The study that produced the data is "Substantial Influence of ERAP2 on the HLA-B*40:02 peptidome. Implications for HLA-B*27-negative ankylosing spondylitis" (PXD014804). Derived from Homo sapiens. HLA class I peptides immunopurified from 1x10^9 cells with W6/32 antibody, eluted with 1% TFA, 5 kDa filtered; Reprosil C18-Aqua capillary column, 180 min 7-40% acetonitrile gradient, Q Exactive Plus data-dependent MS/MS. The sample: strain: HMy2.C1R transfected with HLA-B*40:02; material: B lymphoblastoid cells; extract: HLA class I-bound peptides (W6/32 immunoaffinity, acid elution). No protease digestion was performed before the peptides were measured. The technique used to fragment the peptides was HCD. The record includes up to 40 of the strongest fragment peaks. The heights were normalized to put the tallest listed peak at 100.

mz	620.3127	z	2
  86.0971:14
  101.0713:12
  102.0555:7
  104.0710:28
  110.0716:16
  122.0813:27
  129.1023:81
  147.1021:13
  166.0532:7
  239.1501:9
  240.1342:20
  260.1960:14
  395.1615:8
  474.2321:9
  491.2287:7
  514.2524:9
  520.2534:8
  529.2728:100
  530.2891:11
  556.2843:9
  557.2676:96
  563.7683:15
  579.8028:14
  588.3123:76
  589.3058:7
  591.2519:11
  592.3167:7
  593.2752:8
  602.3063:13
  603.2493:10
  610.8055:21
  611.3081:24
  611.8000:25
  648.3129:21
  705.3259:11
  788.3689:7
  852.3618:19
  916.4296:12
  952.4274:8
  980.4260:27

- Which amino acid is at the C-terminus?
  L/I (leucine or isoleucine).

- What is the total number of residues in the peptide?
  Residues: 10.

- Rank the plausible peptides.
  1. REYAQGM[Oxidation]QKL: 0.99

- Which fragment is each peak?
  260.20 (y_2), 592.32 (y_5), 520.25 (b_4), 648.31 (b_5), 705.33 (b_6), 852.36 (b_7), 980.43 (b_8), 788.37 (b_7-CH4SO), 916.43 (b_8-CH4SO), 952.43 (a_8), 588.31 (parent-CH4SO^2), 611.31 (parent-H2O^2), 611.80 (parent-NH3^2), 86.10 (immonium L/I), 101.07 (immonium Q), 102.06 (immonium E)

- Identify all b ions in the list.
  b4, b5, b6, b7 and b8.

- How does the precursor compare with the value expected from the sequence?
  m/z calculated: 620.3112. Resulting error: +2.5 ppm.

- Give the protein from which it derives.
  F-BAR and double SH3 domains protein 2 (FCHSD2, O94868), residues 51 to 60.

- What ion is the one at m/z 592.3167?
  It is y_5 at m/z 592.3167: the last 5 residues (GMQKL), charge 1+.